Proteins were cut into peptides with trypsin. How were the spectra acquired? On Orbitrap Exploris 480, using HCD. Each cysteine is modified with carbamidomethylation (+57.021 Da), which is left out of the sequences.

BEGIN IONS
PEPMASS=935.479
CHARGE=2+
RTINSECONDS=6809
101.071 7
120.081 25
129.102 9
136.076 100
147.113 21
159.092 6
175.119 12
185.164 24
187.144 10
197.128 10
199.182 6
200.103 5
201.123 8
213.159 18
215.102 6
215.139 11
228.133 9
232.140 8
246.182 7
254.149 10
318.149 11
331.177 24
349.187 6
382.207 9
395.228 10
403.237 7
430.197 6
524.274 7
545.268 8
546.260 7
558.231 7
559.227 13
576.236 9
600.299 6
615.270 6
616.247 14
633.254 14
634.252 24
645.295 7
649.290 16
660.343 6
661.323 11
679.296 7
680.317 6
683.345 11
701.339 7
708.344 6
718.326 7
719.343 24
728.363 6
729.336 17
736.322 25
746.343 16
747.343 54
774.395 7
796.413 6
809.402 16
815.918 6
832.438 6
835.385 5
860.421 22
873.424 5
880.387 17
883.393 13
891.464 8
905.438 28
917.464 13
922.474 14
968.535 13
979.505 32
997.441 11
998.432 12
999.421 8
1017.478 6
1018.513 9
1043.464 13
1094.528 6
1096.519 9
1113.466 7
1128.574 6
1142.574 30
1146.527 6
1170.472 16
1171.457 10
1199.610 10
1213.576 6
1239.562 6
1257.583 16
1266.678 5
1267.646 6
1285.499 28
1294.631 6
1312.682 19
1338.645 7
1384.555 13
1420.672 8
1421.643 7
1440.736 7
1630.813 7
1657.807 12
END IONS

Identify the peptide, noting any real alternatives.
IVTDEGLYGLGEVEFTK
Estimated confidence: very high

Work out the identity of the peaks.
120.08 → immonium F
129.10 → y1-H2O
136.08 → immonium Y
147.11 → y1
185.16 → a2
213.16 → b2
228.13 → GLG internal
395.23 → y3
524.27 → y4
809.40 → y7
873.42 → b8-H2O
922.47 → y8
979.51 → y9
1142.57 → y10
1312.68 → y12
1657.81 → y15

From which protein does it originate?
Madelate racemase/muconate lactonising family protein (RL3866, Q1MCH5, Rhizobium johnstonii), residues 19 to 35; number of other genes with the same peptide: 9.

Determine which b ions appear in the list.
b2.